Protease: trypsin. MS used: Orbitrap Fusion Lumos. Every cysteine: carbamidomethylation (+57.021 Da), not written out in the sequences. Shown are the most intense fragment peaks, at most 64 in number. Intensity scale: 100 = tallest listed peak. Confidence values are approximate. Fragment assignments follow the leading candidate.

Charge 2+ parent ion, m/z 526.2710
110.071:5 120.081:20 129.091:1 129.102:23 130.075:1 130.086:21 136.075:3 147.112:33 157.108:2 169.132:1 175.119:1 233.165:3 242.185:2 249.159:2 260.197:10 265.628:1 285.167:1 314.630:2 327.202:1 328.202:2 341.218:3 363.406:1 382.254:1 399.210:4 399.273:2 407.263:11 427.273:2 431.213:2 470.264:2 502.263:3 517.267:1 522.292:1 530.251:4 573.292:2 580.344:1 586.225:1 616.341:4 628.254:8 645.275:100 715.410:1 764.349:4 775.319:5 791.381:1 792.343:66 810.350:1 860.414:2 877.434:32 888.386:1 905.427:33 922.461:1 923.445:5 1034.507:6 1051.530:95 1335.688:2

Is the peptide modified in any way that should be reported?
No modification to report.

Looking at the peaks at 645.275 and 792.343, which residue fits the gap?
Between the peaks lies a gap of 147.068, matching phenylalanine (F), for which the residue mass is 147.068.

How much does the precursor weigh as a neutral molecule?
In daltons, 1050.527, from (m/z − 1.00728) × 2.

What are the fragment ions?
Imm-F at 120.081; y1-H2O at 129.102; y1-NH3 at 130.086; y1 at 147.112; y2-H2O at 242.185; y2 at 260.197; b4++ at 265.628; b2 at 285.167; b5-NH3++ at 314.630; b3 at 399.210; y3 at 407.263; p-H2O++ at 517.267; y4 at 522.292; b4 at 530.251; b5-NH3 at 628.254; b5 at 645.275; a6 at 764.349; b6-NH3 at 775.319; b6 at 792.343; a7 at 877.434; b7 at 905.427; p at 1051.530

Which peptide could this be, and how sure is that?
RQNMDFLK (confidence 99%)